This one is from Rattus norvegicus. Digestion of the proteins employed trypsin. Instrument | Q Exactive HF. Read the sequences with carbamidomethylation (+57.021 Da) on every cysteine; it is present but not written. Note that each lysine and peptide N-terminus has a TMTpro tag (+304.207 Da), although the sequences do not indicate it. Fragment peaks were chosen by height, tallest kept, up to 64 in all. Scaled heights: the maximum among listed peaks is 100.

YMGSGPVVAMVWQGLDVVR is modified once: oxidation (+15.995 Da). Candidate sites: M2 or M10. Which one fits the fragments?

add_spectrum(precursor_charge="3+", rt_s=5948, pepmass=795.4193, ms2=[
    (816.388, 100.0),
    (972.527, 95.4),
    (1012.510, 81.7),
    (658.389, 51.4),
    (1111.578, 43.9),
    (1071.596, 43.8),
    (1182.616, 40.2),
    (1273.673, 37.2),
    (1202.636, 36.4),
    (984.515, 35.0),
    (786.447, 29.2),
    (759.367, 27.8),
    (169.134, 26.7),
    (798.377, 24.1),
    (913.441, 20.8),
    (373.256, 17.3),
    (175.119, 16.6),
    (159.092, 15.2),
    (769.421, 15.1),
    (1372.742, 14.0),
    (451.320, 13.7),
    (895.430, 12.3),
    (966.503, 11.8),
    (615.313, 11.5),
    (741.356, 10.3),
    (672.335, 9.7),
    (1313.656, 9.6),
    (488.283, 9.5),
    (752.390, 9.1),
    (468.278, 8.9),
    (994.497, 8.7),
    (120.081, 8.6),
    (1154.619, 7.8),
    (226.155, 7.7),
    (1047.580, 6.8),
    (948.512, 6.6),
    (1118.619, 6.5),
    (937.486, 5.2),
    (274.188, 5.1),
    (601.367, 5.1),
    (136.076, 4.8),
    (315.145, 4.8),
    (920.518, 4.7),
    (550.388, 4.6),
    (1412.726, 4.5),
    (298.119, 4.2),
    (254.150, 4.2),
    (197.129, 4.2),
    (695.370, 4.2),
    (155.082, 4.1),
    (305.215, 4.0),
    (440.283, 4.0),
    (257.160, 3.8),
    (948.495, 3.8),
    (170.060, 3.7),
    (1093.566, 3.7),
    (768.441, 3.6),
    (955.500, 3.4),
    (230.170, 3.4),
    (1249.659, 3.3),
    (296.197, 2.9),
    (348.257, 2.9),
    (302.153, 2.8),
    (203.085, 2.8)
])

The site of modification is M2; the peptide is YM[+15.9949]GSGPVVAMVWQGLDVVR. Compatible with b(5) at 816.388, b(7) at 1012.510 and b(8) at 1111.578: M2. Not compatible: M10.

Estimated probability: 99%
Matched peaks: 175.119 = y(1) +R | 274.188 = y(2) +V | 373.256 = y(3) +V | 488.283 = y(4) +D | 601.367 = y(5) +L | 658.389 = y(6) +G | 786.447 = y(7) +Q | 972.527 = y(8) +W | 1071.596 = y(9) +V | 1202.636 = y(10) +M | 1273.673 = y(11) +A | 1372.742 = y(12) +V | 468.278 = b(1) +Y | 615.313 = b(2) +M[+15.9949] | 672.335 = b(3) +G | 759.367 = b(4) +S | 816.388 = b(5) +G | 913.441 = b(6) +P | 1012.510 = b(7) +V | 1111.578 = b(8) +V | 1182.616 = b(9) +A | 1313.656 = b(10) +M | 1412.726 = b(11) +V | 257.160 = y(2)-NH3 | 768.441 = y(7)-H2O | 769.421 = y(7)-NH3 | 955.500 = y(8)-NH3 | 695.370 = b(4)-CH4SO | 741.356 = b(4)-H2O | 752.390 = b(5)-CH4SO | 798.377 = b(5)-H2O | 895.430 = b(6)-H2O | 948.512 = b(7)-CH4SO | 994.497 = b(7)-H2O | 1047.580 = b(8)-CH4SO | 1093.566 = b(8)-H2O | 1118.619 = b(9)-CH4SO | 1249.659 = b(10)-CH4SO | 440.283 = a(1) | 984.515 = a(7) | 1154.619 = a(9) | 155.082 = internal GP | 169.134 = internal PV-CO | 197.129 = internal PV | 203.085 = internal AM | 254.150 = internal GPV | 296.197 = internal PVV | 302.153 = internal VAM | 315.145 = internal WQ | 136.076 = imm. Y | 159.092 = imm. W | 305.215 = whole tag